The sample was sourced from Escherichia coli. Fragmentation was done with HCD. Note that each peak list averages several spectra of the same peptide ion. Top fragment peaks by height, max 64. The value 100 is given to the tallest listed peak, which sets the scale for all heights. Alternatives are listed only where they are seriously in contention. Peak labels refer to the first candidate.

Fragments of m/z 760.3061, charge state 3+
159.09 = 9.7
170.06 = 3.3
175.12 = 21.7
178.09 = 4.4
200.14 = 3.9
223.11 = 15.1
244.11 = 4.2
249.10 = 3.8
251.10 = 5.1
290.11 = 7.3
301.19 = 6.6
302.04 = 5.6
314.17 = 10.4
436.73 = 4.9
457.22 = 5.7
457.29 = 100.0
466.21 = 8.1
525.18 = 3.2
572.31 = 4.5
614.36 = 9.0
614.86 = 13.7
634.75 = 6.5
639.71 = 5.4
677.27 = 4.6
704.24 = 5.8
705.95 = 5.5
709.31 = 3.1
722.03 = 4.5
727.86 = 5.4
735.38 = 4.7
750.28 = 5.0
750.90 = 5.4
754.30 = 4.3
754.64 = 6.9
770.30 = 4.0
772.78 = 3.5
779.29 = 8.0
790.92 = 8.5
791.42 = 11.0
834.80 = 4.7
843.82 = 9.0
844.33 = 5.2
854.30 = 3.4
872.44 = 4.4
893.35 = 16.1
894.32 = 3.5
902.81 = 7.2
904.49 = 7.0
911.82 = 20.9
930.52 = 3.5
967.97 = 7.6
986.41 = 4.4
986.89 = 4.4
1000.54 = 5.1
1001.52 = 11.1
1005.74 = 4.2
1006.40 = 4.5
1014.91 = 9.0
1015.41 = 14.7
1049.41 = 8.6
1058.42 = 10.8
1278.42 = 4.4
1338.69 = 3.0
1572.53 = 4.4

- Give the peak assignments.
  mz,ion
175.12,y1 +R
457.29,y4 +PGK
572.31,y5 +D
735.38,y6 +Y
872.44,y7 +H
436.73,y7++
1001.52,y8 +E
779.29,y13++
843.82,y14++ +E
893.35,y15++ +V
986.41,y16++ +W
1014.91,y17++ +G
1058.42,y18++ +S
705.95,y18+++
251.10,b2 +YS
1278.42,b11
772.78,b13++ +EH
854.30,b14++ +Y
911.82,b15++ +D
770.30,y13-H2O++
834.80,y14-H2O++
1006.40,y17-NH3++
1049.41,y18-H2O++
290.11,b3-H2O
902.81,b15-H2O++
223.11,a2
754.30,precursor-H2O+++
754.64,precursor-NH3+++
244.11,int(GW)
159.09,imm W
844.33,y14++ 13C
1015.41,y17++ 13C

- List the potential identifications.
  YSGWVESSDNDEHYDPGKR with a potassium ion in place of a proton (+37.956 Da); the site is not settled
How sure: high, 99%